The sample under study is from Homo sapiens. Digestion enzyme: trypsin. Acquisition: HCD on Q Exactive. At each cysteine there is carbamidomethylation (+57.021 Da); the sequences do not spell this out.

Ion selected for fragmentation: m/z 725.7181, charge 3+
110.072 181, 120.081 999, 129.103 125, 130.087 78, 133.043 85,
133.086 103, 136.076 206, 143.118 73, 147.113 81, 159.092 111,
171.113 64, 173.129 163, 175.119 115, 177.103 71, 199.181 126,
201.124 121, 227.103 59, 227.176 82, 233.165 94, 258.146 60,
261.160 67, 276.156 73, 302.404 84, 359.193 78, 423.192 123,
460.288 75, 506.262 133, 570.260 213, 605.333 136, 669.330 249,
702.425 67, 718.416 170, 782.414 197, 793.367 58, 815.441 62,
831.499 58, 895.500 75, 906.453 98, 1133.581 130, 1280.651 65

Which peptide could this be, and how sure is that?
IPLHVDACLGGFLIVFM[Oxidation]EK [99%]

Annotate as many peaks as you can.
147.113 → y1
276.156 → y2
423.192 → y3
570.260 → y4
669.330 → y5
782.414 → y6
895.500 → y7
906.453 → b8
1133.581 → b11
1280.651 → b12
129.103 → y1-H2O
130.087 → y1-NH3
258.146 → y2-H2O
359.193 → y3-CH4SO
506.262 → y4-CH4SO
605.333 → y5-CH4SO
718.416 → y6-CH4SO
831.499 → y7-CH4SO
143.118 → internal-LG-CO
171.113 → internal-LG
199.181 → internal-LI-CO
227.176 → internal-LI
233.165 → internal-FL-CO
261.160 → internal-FL
110.072 → H immonium
120.081 → F immonium
133.043 → C(cam) immonium

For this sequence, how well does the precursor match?
Referenced to the computed m/z of 725.7162, the error is +2.6 ppm.

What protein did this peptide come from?
Sphingosine-1-phosphate lyase 1 (SGPL1, O95470), residues 310 to 328.

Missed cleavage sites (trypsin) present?
None present.

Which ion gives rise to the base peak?
Ion F immonium is the peak at m/z 120.081: the immonium ion of phenylalanine.